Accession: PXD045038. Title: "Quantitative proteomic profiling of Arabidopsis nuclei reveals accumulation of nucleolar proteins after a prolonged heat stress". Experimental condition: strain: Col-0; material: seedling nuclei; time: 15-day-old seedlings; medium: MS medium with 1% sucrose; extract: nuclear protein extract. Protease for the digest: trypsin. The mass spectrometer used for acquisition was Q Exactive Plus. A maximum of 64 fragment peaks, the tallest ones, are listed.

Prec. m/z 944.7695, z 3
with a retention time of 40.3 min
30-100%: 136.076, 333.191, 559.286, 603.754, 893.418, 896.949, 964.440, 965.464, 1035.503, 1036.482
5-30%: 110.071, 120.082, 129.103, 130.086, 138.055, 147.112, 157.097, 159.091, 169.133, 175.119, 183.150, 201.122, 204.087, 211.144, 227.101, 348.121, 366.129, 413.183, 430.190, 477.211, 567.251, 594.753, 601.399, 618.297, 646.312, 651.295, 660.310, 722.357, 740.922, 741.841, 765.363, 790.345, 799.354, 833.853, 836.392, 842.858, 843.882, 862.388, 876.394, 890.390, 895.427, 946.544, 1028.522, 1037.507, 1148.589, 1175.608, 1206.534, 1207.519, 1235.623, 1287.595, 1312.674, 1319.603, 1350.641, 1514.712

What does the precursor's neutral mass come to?
Neutral mass: 2831.287 Da; formula: (m/z − 1.00728) × 3.

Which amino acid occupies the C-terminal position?
Lysine, i.e. K.

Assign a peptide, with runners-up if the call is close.
1) VGGTN[+0.9840]HSHATQDLYDSIAAGNYPEWK - probable, 95%

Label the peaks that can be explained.
110.07 immonium H | 129.10 a2 | 130.09 y1-NH3 | 136.08 immonium Y | 147.11 y1 | 157.10 b2 | 159.09 immonium W | 201.12 int SI | 227.10 int PE | 333.19 y2 | 348.12 int YDS-H2O | 366.13 int YDS | 413.18 int PEW | 430.19 b5 | 559.29 y4 | 567.25 b6 | 594.75 b12-H2O²⁺ | 603.75 b12²⁺ | 618.30 y11²⁺ | 651.30 b13-H2O²⁺ | 660.31 b13²⁺ | 722.36 y5 | 741.84 b14²⁺ | 790.35 b15-H2O²⁺ | 799.35 b15²⁺ | 833.85 b16-H2O²⁺ | 836.39 y6 | 842.86 b16²⁺ | 862.39 b9 | 876.39 y7-NH3 | 890.39 b17-H2O²⁺ | 893.42 y7 | 964.44 y8 | 1035.50 y9 | 1148.59 y10 | 1206.53 b12 | 1235.62 y11 | 1319.60 b13 | 1350.64 y12

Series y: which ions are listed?
y1, y2, y4, y5, y6, y7, y8, y9, y10, y11 and y12.

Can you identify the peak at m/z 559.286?
The ion y4 gives the peak at m/z 559.286; it corresponds to the last 4 residues (PEWK), charge 1+.